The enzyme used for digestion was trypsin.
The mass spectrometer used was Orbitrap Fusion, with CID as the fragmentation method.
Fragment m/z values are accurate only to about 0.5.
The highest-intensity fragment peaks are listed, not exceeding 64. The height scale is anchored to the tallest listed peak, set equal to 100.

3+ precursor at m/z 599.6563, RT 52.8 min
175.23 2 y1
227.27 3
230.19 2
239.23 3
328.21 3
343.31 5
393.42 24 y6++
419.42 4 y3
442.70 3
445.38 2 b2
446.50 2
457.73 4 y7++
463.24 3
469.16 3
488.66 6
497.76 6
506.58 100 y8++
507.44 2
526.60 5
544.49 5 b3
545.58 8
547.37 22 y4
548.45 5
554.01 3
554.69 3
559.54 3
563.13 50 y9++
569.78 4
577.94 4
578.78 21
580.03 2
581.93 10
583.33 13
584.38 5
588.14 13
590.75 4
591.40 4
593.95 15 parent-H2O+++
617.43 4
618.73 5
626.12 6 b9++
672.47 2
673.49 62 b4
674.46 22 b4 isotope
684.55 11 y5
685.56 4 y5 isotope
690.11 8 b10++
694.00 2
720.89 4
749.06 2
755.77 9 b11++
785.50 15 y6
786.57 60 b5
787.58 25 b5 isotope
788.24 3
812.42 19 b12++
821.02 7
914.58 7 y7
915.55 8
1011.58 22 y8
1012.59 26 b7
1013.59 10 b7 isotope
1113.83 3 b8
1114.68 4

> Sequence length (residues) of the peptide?
The peptide has 13 residues.

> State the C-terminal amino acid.
R, arginine.

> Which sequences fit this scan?
(tmt)-QSVELPETHQMLR, 99%

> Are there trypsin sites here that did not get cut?
None.

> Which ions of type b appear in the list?
b2, b3, b4, b5, b7, b8, b9, b10, b11 and b12.

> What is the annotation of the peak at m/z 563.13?
The annotation at m/z 563.13 is y9++, which stands for the last 9 residues (LPETHQMLR), charge 2+.